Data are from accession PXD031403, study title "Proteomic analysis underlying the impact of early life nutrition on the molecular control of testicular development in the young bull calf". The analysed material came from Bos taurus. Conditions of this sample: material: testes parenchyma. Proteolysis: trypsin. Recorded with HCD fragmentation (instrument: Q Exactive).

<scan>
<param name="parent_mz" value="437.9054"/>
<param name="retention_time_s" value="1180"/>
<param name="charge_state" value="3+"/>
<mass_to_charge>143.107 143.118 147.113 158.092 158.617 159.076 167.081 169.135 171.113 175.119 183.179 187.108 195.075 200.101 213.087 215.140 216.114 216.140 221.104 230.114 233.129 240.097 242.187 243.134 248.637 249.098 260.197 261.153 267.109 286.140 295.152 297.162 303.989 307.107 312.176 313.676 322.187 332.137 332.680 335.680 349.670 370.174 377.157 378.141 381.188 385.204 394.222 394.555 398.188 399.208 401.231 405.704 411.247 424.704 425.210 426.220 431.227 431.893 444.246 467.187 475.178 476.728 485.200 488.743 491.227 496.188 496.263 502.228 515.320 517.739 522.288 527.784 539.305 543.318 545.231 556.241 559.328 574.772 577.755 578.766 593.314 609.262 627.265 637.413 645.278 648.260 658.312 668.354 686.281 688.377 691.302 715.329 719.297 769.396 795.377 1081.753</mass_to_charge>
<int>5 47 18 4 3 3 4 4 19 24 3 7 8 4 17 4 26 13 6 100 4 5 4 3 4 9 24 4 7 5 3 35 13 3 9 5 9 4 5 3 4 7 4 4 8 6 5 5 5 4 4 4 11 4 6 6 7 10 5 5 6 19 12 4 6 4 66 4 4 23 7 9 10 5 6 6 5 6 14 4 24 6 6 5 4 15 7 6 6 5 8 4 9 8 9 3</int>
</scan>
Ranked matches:
#1 KVDTVTEQVHR, 0.90
Elemental formula: C55H94N18O19
Calculated mass: 1310.6943 Da
Precursor mass error: +0.1 ppm
Matched intensity: 12%
Bonds covered: 7 of 10
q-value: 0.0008
Protein match: Dystonin (DST, A0AAA9SCC2)
Location: 5124-5134
Species: Bos taurus
Matched peaks:
175.119 y1
411.247 y3
539.305 y4
312.176 y2
769.396 y6
385.204 y6 2+
668.354 y5
426.220 y7-NH3 2+
543.318 b5
444.246 b4
394.222 y3-NH3
313.676 b6-H2O 2+
515.320 a5
158.092 y1-NH3
295.152 y2-NH3